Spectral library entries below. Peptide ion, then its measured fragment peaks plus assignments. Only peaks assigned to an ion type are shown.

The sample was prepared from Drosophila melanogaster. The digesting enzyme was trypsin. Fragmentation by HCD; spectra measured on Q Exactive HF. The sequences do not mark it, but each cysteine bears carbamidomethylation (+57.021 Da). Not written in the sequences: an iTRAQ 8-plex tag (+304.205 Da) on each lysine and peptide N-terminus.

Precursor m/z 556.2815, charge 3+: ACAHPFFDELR
[102.054 7] = Imm-E
[110.070 100] = Imm-H
[112.086 5] = Imm-R-NH3
[133.042 3] = Imm-C(cam)
[158.091 10] = y1-NH3
[175.117 44] = y1
[288.200 18] = y2
[376.242 21] = b1
[417.240 5] = y3
[536.270 11] = b2
[607.304 5] = b3
[679.329 5] = y5
[923.442 10] = y7
Estimated probability: 0.99

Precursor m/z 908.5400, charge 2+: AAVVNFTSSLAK
[305.209 27] = tag ion
[348.250 35] = a1
[376.246 100] = b1
[447.282 86] = b2
[451.314 68] = y1
[522.350 31] = y2
[546.352 76] = b3
[645.412 39] = b4
[1171.651 9] = y8
Estimated probability: 0.99